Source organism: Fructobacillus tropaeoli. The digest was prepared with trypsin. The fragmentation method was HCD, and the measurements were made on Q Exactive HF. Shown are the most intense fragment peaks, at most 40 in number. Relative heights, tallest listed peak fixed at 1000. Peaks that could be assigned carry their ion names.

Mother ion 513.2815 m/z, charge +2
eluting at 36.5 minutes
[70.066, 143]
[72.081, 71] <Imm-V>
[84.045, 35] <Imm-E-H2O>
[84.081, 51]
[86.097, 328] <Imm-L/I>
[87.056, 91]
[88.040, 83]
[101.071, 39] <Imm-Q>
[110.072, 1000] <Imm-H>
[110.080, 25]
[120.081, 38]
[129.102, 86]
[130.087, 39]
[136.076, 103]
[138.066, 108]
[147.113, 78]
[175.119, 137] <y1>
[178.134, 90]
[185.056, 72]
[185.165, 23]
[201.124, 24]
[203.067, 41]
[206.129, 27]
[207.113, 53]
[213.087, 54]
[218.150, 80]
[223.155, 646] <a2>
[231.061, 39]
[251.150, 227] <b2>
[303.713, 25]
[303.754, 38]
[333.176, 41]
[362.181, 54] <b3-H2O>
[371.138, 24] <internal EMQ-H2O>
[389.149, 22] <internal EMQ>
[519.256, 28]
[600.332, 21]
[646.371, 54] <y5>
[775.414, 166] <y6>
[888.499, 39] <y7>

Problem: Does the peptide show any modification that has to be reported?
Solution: Nope.

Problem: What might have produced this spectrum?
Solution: HIEMQVIR
Posterior probability: 99%
Alternatives: none

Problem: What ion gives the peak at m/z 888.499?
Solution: The peak at m/z 888.499 is assigned to y7, which represents the last 7 residues (IEMQVIR), charge 1+.

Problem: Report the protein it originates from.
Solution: biotin carboxylase (FTRO_0041150, A0A3F3H192), residues 208 to 215; the same sequence is also encoded elsewhere (other genes: 1).